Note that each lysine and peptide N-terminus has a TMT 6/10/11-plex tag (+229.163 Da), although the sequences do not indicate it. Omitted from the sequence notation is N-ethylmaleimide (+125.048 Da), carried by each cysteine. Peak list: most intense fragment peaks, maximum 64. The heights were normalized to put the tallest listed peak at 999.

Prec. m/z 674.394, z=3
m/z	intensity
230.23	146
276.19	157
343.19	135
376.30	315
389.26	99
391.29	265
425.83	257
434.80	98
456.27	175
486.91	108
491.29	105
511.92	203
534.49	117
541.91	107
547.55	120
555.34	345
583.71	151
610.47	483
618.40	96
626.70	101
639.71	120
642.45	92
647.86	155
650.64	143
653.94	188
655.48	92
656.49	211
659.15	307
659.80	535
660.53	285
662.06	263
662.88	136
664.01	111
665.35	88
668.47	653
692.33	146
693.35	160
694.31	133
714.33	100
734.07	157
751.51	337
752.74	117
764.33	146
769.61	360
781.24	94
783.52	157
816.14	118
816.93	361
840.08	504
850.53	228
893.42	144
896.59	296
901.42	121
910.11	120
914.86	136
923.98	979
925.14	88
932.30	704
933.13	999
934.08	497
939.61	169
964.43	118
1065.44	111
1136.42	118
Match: LLVITVATAETEGYRR (confidence 99%)
Mods: only the fixed ones
Molecular formula: C87[13C]4H154N23[15N]O27
Calculated mass: 2020.1520 Da
Share of listed intensity explained: 40%
Cleavages seen: 10 of 15
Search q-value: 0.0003
Source protein: Multifunctional procollagen lysine hydroxylase and glycosyltransferase LH3 (Plod3, Q9R0E1)
Location: 42-57
Taxon: Mus musculus
Residues the ladder does not order: V6-A7, A9-E10, T11-E12, G13-R15
Explained peaks:
230.23	146	n/a
276.19	157	y4(2+)
343.19	135	b1
376.30	315	n/a
389.26	99	n/a
391.29	265	y6(2+)
425.83	257	n/a
434.80	98	n/a
456.27	175	b2
486.91	108	n/a
491.29	105	y8(2+)
511.92	203	b8-H2O(2+)
534.49	117	n/a
541.91	107	y9(2+)
547.55	120	b9-H2O(2+)
555.34	345	b3
583.71	151	n/a
610.47	483	n/a
618.40	96	n/a
626.70	101	y11(2+)
639.71	120	n/a
642.45	92	n/a
647.86	155	n/a
650.64	143	n/a
653.94	188	n/a
655.48	92	n/a
656.49	211	n/a
659.15	307	n/a
659.80	535	n/a
660.53	285	n/a
662.06	263	n/a
662.88	136	n/a
664.01	111	n/a
665.35	88	n/a
668.47	653	b4
692.33	146	n/a
693.35	160	n/a
694.31	133	n/a
714.33	100	n/a
734.07	157	y13(2+)
751.51	337	b5-H2O
752.74	117	n/a
764.33	146	y6-NH3 or b13(2+)
769.61	360	b5
781.24	94	y6
783.52	157	y14(2+)
816.14	118	n/a
816.93	361	n/a
840.08	504	y15(2+)
850.53	228	b6-H2O
893.42	144	y7-NH3
896.59	296	n/a
901.42	121	n/a
910.11	120	n/a
914.86	136	n/a
923.98	979	b15(2+)
925.14	88	n/a
932.30	704	n/a
933.13	999	n/a
934.08	497	n/a
939.61	169	b7
964.43	118	y8-NH3
1065.44	111	y9-NH3
1136.42	118	n/a

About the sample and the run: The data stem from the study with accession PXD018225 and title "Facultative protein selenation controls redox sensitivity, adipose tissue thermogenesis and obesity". This sample is of Mus musculus origin. The digest was prepared with trypsin. Spectra were recorded on LTQ Orbitrap Velos using CID fragmentation. Fragments were measured at unit resolution, so match them within 0.5 m/z.